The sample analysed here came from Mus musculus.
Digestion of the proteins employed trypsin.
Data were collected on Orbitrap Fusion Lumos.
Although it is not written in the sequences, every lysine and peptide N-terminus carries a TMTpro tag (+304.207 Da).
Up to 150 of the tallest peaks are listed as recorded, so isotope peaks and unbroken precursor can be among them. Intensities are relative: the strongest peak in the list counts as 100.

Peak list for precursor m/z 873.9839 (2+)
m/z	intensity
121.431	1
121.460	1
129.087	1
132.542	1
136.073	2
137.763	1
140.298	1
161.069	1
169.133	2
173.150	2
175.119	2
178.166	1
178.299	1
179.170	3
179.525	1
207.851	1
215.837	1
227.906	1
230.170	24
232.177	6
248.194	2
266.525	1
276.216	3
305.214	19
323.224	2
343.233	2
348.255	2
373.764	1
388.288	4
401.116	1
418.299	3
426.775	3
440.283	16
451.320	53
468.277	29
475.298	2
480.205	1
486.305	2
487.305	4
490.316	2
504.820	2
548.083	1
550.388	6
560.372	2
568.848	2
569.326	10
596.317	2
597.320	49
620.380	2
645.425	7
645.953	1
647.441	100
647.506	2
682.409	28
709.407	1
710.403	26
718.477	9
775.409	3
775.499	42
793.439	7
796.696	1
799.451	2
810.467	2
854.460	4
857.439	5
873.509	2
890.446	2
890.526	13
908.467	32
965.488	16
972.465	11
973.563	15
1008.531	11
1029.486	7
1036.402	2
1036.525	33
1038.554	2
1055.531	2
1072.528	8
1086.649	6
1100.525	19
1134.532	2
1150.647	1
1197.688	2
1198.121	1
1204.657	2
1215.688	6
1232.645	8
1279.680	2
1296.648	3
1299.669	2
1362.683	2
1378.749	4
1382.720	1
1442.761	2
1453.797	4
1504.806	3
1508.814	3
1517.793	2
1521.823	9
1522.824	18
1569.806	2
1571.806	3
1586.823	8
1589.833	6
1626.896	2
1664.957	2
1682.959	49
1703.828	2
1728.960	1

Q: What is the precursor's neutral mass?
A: 1745.953 Da [(m/z − 1.00728) × 2].

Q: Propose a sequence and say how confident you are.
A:
1. YEIM(+15.99)DGAPVK (prob. 99%)

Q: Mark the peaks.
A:
* 136.073 = Imm-Y
* 305.214 = cleaved tag
* 440.283 = a1
* 451.320 = y1
* 468.277 = b1
* 550.388 = y2
* 569.326 = a2
* 597.320 = b2
* 647.441 = y3
* 682.409 = a3
* 710.403 = b3
* 718.477 = y4
* 775.499 = y5
* 793.439 = b4-CH4SO
* 857.439 = b4
* 890.526 = y6
* 908.467 = b5-CH4SO
* 965.488 = b6-CH4SO
* 972.465 = b5
* 973.563 = y7-CH4SO
* 1029.486 = b6
* 1036.525 = b7-CH4SO
* 1072.528 = a7
* 1086.649 = y8-CH4SO
* 1100.525 = b7
* 1150.647 = y8
* 1215.688 = y9-CH4SO
* 1232.645 = b9-CH4SO
* 1279.680 = y9
* 1296.648 = b9

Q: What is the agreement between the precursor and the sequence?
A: Using the theoretical m/z of 873.9832, one obtains an error of +0.8 ppm.

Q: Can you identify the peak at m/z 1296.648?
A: At m/z 1296.648 the ion is b9, which denotes the first 9 residues (YEIMDGAPV), charge 1+.

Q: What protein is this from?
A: Vacuolar protein sorting-associated protein 26A (Vps26a, P40336), residues 233 to 242.